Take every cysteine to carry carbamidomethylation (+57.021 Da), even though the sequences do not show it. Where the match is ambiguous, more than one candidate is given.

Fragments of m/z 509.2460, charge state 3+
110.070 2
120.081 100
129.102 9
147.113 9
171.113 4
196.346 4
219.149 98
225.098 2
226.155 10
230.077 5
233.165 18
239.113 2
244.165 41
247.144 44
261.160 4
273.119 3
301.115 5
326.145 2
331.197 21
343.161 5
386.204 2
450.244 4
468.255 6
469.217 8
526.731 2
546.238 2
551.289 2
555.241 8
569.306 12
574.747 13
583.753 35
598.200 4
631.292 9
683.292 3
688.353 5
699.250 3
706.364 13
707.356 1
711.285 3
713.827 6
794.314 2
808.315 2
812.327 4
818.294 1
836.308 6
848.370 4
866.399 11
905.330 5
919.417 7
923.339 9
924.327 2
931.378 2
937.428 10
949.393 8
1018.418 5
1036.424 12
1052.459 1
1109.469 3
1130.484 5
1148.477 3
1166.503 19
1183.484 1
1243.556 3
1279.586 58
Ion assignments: H immonium 110.070, F immonium 120.081, y1-H2O 129.102, y1 147.113, int(LG) 171.113, a2 219.149, int(HS) 225.098, y2-H2O 226.155, int(GGD) 230.077, int(FL-CO) 233.165, int(HT) 239.113, y2 244.165, b2 247.144, int(FL) 261.160, int(GGDA) 301.115, int(THS) 326.145, y3 331.197, int(LGGD) 343.161, y4-H2O 450.244, y4 468.255, y8++ 469.217, y9++ 526.731, y10-H2O++ 546.238, y5-H2O 551.289, y10++ 555.241, y5 569.306, y11-H2O++ 574.747, y11++ 583.753, y12-H2O++ 631.292, y6-H2O 688.353, y6 706.364, y13++ 713.827, y7-H2O 848.370, y7 866.399, y8-H2O 919.417, y8 937.428, y9 1052.459, y10 1109.469, y11-H2O 1148.477, y11 1166.503, y12 1279.586
Proposed peptide: VFLGGDACHTHSPK
Reliability: 99%
Elemental formula: C66H100N20O20S
Error: +1.2 ppm
Share of listed intensity explained: 87%
Bonds covered: 13 of 13
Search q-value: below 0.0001
From protein: Phenol 2-monooxygenase (SMACR_06784, A0A8S8ZNQ0)
Protein positions: 307-320
Taxon: Sordaria macrospora
Observed mass: 1524.716 Da
Residues whose order the peaks leave open: none

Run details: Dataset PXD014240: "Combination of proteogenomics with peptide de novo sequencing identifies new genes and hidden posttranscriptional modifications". The sample was obtained from Sordaria macrospora. Sample conditions: strain: R19027 (wild type); genotype: wild type; genome: PRJNA391581; material: mycelium; time: 7 days; medium: BMM liquid medium; method: trypsin digestion, pH 8. Protease for the digest: trypsin.